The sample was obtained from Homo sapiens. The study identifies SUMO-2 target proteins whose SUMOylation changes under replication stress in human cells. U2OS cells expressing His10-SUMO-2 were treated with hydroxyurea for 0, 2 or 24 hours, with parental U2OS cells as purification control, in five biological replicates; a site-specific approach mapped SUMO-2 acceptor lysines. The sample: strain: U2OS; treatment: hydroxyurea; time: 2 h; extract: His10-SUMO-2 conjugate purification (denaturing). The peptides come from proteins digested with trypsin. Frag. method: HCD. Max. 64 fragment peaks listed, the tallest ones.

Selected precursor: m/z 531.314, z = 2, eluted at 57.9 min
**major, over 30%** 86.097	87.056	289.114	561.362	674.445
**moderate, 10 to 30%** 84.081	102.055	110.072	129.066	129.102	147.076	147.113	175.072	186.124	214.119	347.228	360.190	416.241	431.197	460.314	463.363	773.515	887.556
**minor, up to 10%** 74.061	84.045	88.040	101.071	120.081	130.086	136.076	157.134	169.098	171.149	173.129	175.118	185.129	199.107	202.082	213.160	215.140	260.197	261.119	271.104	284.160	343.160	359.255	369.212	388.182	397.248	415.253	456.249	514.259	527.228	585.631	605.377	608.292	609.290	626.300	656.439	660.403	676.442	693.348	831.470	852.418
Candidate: SSNVLTLSLK
Est. probability: 0.99
Other candidates: none found
Modified residues: none; Explained intensity: 76%; Backbone bonds with an ion: 8 of 9; Precursor neutral mass: 1060.613 Da
Peaks accounted for: 74.061 immonium T, 84.081 immonium K-NH3, 86.097 immonium L/I, 87.056 immonium N, 129.102 y_1-H2O, 130.086 y_1-NH3, 147.076 a_2, 147.113 y_1, 175.072 b_2, 186.124 internal-NV-CO, 202.082 internal-SN, 213.160 internal-VL, 214.119 internal-NV, 215.140 internal-LT, 260.197 y_2, 261.119 a_3, 271.104 b_3-H2O, 289.114 b_3, 347.228 y_3, 360.190 a_4, 388.182 b_4, 415.253 internal-LTLS, 460.314 y_4, 561.362 y_5, 656.439 y_6-H2O, 674.445 y_6, 773.515 y_7, 887.556 y_8